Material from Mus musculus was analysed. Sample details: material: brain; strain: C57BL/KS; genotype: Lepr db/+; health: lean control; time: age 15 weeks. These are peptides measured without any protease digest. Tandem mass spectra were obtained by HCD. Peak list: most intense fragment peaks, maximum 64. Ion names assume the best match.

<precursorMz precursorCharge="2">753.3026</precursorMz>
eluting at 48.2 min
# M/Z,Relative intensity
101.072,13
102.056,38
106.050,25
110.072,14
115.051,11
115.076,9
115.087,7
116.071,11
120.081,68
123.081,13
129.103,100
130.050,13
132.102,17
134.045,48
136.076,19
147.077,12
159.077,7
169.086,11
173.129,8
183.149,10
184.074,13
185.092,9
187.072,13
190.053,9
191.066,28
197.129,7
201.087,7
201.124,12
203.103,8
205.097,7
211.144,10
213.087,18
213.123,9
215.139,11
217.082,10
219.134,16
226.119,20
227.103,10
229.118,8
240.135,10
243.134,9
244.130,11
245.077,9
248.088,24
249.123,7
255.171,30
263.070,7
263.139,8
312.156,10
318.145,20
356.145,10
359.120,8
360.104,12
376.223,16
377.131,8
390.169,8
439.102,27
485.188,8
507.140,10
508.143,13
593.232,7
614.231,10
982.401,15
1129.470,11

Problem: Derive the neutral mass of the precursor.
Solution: Evaluating 2 × (m/z − 1.00728) gives 1504.591 Da.

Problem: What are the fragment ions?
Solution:
  134.045 y1 +D
  191.066 y2 +G
  248.088 y3 +G
  377.131 y4 +E
  213.087 b2 +DP
  312.156 b3 +V
  982.401 b9
  1129.470 b10 +F
  359.120 y4-H2O
  185.092 a2
  356.145 int PEE
  485.188 int PEEE
  614.231 int PEEEE
  102.056 immonium E
  120.081 immonium F

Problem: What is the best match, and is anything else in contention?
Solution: DPVPEEEEGFEGGD
Certainty: 99%